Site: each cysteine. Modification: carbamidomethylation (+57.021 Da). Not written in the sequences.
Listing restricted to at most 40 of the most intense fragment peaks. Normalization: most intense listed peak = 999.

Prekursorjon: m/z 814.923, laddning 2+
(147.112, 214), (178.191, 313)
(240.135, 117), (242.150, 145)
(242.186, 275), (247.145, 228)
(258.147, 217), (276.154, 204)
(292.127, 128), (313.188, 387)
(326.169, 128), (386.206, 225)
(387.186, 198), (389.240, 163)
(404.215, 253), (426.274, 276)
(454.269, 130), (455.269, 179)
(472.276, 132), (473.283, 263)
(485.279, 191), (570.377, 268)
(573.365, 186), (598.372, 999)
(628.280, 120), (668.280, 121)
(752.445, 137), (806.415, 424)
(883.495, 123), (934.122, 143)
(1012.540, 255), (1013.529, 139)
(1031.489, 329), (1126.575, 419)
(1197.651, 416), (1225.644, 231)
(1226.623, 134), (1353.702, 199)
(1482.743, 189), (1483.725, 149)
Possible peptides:
1. RVASALPGMENVQEK (firm)
Modifications: none | Formula: C68H117N21O23S | Intensity explained: 60% | Cleavages seen: 9 of 14 | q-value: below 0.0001 | Protein match: Ras-related protein Rab-6B (RAB6B, Q9NRW1) | Position in protein: 169-183 | Organism: Homo sapiens | Neutral mass: 1627.831 Da | Stretches of unproven order: R1-A5, P7-G8
Annotation: y1 = 147.112, y2-H2O = 258.147, y2 = 276.154, y3-H2O = 386.206, y3-NH3 = 387.186, y3 = 404.215, b5 = 485.279, a6 = 570.377, b6 = 598.372, int(PGMENV) = 628.280, b8 = 752.445, prec-NH3++ = 806.415, b9 = 883.495, b10 = 1012.540, y9 = 1031.489, b11 = 1126.575, a12 = 1197.651, b12 = 1225.644, b13 = 1353.702, b14 = 1482.743

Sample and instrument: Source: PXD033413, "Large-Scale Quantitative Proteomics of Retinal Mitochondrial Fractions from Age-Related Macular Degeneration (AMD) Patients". organism=Homo sapiens. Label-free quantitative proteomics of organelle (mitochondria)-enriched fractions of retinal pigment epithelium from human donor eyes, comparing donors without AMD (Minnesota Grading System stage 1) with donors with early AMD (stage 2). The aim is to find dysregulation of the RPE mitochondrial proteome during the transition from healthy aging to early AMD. Sample details: material: retinal pigment epithelium, organelle-enriched fraction; clinical group: early AMD (Minnesota Grading System stage 2). Proteins were subjected to digestion with trypsin. Mass spectrometer used: Orbitrap Fusion Lumos.